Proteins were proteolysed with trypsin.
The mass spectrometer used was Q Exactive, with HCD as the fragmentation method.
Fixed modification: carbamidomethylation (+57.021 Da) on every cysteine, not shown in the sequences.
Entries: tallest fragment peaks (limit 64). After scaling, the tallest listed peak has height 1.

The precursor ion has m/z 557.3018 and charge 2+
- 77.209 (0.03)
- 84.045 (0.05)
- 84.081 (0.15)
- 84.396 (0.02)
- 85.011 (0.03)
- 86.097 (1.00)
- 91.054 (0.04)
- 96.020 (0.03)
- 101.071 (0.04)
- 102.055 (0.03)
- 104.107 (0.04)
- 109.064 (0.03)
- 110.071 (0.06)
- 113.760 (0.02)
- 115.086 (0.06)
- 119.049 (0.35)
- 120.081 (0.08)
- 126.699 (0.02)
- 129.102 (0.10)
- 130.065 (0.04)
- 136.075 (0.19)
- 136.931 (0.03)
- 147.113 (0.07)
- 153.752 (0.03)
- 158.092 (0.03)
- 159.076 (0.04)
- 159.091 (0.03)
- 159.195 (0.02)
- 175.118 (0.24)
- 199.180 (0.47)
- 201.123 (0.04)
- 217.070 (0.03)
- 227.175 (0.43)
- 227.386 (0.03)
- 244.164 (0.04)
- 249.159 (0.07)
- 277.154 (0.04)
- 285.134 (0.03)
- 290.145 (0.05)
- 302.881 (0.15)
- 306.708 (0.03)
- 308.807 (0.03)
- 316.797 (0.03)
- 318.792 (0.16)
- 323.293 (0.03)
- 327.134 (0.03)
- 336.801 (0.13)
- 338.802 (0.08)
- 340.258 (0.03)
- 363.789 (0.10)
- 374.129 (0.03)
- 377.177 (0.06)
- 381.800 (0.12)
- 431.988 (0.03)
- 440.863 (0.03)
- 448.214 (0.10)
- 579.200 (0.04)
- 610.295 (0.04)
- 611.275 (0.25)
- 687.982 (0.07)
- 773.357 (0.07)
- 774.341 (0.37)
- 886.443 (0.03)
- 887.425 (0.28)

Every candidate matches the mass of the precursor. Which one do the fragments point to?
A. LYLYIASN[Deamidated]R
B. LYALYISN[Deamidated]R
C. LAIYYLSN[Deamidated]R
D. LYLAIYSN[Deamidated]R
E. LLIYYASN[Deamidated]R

The answer is E. Ion types: b and y; matched: 5 for A, 4 for B, 3 for C, 4 for D and 9 for E.

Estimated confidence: 99%
Fragment annotation: 86.097 is imm L/I; 136.075 is imm Y; 158.092 is y1-NH3; 159.076 is internal AS; 175.118 is y1; 199.180 is a2; 227.175 is b2; 249.159 is internal IY-CO; 277.154 is internal IY; 290.145 is y2; 327.134 is internal YY; 340.258 is b3; 377.177 is y3; 448.214 is y4; 611.275 is y5; 774.341 is y6; 887.425 is y7